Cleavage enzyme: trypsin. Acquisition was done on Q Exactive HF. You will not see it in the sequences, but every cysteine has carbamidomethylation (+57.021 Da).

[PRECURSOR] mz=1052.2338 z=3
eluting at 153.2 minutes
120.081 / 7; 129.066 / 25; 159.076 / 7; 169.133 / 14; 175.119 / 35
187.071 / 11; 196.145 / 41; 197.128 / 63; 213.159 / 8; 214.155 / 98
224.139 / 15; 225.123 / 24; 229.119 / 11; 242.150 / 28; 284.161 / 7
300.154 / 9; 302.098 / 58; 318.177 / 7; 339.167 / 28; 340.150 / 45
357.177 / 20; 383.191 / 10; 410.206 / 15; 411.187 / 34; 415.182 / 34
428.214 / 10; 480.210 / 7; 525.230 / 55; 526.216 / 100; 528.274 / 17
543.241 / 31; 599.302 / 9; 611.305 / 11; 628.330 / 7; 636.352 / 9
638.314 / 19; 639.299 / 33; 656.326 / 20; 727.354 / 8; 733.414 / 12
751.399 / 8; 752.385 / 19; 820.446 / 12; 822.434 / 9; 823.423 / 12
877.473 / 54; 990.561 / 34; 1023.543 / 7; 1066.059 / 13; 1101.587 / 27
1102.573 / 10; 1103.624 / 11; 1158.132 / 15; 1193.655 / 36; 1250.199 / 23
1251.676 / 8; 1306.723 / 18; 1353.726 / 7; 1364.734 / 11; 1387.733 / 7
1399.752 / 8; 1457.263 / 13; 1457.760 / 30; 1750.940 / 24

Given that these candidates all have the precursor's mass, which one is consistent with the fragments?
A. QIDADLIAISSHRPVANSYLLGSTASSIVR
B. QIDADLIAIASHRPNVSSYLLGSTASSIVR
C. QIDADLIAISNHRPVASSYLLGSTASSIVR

(B)

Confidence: secure, 99%
Annotation: {"y1": 175.12, "y7": 733.41, "y8": 820.45, "y9": 877.47, "y10": 990.56, "y11": 1103.62, "y13": 1353.73, "y17": 1750.94, "y20++": 1066.06, "y21++": 1101.59, "y22++": 1158.13, "y23++": 1193.66, "y24++": 1250.20, "y25++": 1306.72, "y27++": 1399.75, "y28++": 1457.26, "b2": 242.15, "b3": 357.18, "b4": 428.21, "b5": 543.24, "b6": 656.33, "b14++": 751.40, "b2-H2O": 224.14, "b2-NH3": 225.12, "b3-H2O": 339.17, "b3-NH3": 340.15, "b4-H2O": 410.21, "b4-NH3": 411.19, "b5-H2O": 525.23, "b5-NH3": 526.22, "b6-H2O": 638.31, "b6-NH3": 639.30, "b7-NH3": 752.39, "b8-H2O": 822.43, "b8-NH3": 823.42, "b13-NH3": 1387.73, "a2": 214.16, "a6": 628.33, "AS internal": 159.08, "DA internal": 187.07, "IV internal": 213.16, "ID internal": 229.12, "IDA internal": 300.15, "DAD internal": 302.10, "IDAD internal": 415.18, "y28++ isotope": 1457.76}